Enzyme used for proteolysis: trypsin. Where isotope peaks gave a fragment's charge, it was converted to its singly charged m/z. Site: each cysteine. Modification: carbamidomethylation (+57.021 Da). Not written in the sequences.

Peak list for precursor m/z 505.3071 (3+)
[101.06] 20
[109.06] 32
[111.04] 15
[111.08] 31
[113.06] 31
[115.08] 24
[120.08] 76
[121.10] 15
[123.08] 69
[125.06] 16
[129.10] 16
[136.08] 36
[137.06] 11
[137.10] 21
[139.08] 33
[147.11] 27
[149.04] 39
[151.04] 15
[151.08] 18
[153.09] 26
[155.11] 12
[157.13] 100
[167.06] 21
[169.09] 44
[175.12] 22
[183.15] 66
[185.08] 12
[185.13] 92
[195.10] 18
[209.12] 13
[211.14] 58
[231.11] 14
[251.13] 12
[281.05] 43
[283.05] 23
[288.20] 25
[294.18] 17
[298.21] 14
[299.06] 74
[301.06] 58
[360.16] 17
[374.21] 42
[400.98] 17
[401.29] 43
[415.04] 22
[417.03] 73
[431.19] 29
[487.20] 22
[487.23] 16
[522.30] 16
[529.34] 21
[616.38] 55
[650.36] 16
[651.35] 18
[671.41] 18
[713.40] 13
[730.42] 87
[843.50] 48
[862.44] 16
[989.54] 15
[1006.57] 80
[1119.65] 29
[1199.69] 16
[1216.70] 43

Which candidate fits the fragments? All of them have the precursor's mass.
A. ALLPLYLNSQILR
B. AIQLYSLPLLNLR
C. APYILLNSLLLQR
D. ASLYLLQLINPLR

Final answer: A, ALLPLYLNSQILR. Matched b and y fragment ions: 13 for A, 3 for B, 4 for C and 2 for D.

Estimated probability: 99%
Labelled peaks: 175.12: y1, 288.20: y2, 401.29: y3, 529.34: y4, 616.38: y5, 730.42: y6, 843.50: y7, 1006.57: y8, 1119.65: y9, 1216.70: y10, 185.13: b2, 298.21: b3, 671.41: b6, 713.40: y6-NH3, 989.54: y8-NH3, 1199.69: y10-NH3, 157.13: a2, 374.21: int(PLY), 136.08: immonium Y